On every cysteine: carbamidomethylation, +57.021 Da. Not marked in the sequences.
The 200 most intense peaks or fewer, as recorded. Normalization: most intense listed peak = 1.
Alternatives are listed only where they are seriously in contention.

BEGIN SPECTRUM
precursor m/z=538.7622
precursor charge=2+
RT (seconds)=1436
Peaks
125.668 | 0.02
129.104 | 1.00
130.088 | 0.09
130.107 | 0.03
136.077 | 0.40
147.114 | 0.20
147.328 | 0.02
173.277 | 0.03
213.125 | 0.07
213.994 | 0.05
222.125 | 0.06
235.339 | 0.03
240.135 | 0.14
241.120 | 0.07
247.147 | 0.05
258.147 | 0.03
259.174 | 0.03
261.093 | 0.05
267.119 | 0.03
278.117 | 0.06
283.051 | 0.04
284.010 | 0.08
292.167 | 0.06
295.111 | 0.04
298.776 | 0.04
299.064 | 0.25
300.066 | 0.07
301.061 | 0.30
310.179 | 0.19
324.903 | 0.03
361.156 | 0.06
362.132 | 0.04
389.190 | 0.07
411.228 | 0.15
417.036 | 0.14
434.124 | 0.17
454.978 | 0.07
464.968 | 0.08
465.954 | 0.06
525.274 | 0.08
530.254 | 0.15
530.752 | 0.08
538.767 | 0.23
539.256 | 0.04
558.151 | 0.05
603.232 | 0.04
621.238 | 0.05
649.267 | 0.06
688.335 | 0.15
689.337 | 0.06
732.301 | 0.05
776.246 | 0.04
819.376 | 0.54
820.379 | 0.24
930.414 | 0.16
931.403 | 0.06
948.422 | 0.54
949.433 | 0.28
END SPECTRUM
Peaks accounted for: 147.114 [y1], 310.179 [y2], 411.228 [y3], 525.274 [y4], 688.335 [y5], 819.376 [y6], 948.422 [y7], 258.147 [b2], 389.190 [b3], 930.414 [b7], 129.104 [y1-18], 130.088 [y1-17], 292.167 [y2-18], 931.403 [y7-17], 240.135 [b2-18], 241.120 [b2-17], 649.267 [b5-17], 530.254 [precursor-17^2], 538.767 [precursor^2], 261.093 [int EM], 278.117 [int YN], 136.077 [imm Y], 130.107 [y1-18 M+1], 530.752 [precursor-17^2 M+1], 689.337 [y5 M+1], 820.379 [y6 M+1], 949.433 [y7 M+1]
Sequence: KEMYNTYK
Reliability: 99%
Close rivals: none close
Modified residues: none
Precursor error: +8.4 ppm
Explained intensity: 71%
Cleavages seen: 7 of 7
Measured neutral mass: 1075.510 Da
Residues the ladder does not order: none

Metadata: Species: Homo sapiens. MS2 fragmentation method: HCD.